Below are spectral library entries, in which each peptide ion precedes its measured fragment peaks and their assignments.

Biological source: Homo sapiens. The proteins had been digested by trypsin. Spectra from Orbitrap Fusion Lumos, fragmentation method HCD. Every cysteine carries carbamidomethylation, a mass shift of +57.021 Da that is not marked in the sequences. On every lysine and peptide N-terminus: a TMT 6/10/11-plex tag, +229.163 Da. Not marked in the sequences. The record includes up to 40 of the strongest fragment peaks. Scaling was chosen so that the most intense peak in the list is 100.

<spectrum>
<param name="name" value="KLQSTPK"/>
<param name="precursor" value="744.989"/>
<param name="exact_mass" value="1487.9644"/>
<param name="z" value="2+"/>
<mz>114.563 156.122 157.326 161.448 162.494 162.952 169.182 178.324 195.240 205.668 230.170 331.513 376.276 473.330 486.819 559.435 587.427 661.409 666.923 700.513 715.839 722.978 735.979 789.460 828.571 887.612 902.550 915.598 972.626 988.660 1007.791 1016.651 1131.702 1259.803 1330.822 1331.838 1332.843 1333.856 1334.839</mz>
<rel>5 7 7 7 6 7 6 93 7 8 100 8 25 88 11 19 44 18 12 21 9 35 14 14 28 11 36 20 13 23 9 44 10 26 12 60 68 77 41</rel>
<label>"" "" "" "" "" "" "" "" "" "" "cleaved tag" "" "y1" "y2" "" "a1" "b1" "y4" "" "b2" "" "" "precursor-H2O++" "y5" "b3" "a4" "y6" "b4" "" "a5" "" "b5" "" "" "" "" "" "" ""</label>
</spectrum>
Posterior probability: 0.99

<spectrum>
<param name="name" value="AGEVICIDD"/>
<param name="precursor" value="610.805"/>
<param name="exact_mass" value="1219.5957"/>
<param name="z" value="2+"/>
<mz>110.071 116.016 120.080 133.042 136.075 175.118 178.321 183.112 201.123 212.102 214.033 229.118 230.169 231.061 246.126 248.180 249.071 274.121 301.207 376.276 386.259 389.148 459.277 487.272 558.344 568.330 585.350 586.340 606.352 623.375 671.427 675.370 680.889 699.424 700.450 738.380 766.377 768.445 831.460 859.455</mz>
<rel>9 3 8 21 9 5 6 6 8 5 3 8 23 4 28 8 12 10 5 11 3 8 3 52 15 3 3 100 3 4 9 4 5 75 3 5 9 39 18 38</rel>
<label>"" "" "" "C(cam) immonium" "" "" "" "" "int EV-CO" "" "" "int EV" "cleaved tag" "y2-H2O" "int IC-CO" "" "y2" "int IC" "b1" "" "" "int CID" "a3" "b3" "a4" "b4-H2O" "" "b4" "" "" "a5" "" "" "b5" "" "" "" "" "a6" "b6"</label>
</spectrum>
Posterior probability: 0.99

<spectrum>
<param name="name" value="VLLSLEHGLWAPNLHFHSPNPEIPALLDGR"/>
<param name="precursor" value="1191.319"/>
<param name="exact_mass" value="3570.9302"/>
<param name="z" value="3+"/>
<mz>110.071 175.119 178.320 178.340 230.170 232.140 245.113 301.243 329.239 442.323 539.826 555.405 596.369 642.442 724.927 741.424 755.518 830.477 854.507 884.566 887.014 887.528 941.543 955.545 1021.617 1029.077 1062.551 1078.642 1080.601 1083.608 1097.609 1132.118 1132.621 1185.646 1276.668 1291.698 1377.804 1378.740 1448.842 1515.780</mz>
<rel>21 14 76 33 26 82 16 17 30 34 26 31 24 30 46 65 16 16 20 50 25 18 23 41 18 21 23 27 33 19 20 16 28 30 15 100 24 47 32 26</rel>
<label>"H immonium" "y1" "" "" "cleaved tag" "y2" "" "a1" "b1" "b2" "b8++" "b3" "b9++" "b4" "b11++" "y7" "b5" "b13++" "y8" "b6" "b14++" "" "" "b15++" "b7" "b16++" "y19++" "b8" "y10" "" "b17++" "b18-H2O++" "b18-NH3++" "precursor-NH3+++" "" "y12" "b10" "y13" "b11" "y14"</label>
</spectrum>
Posterior probability: 0.99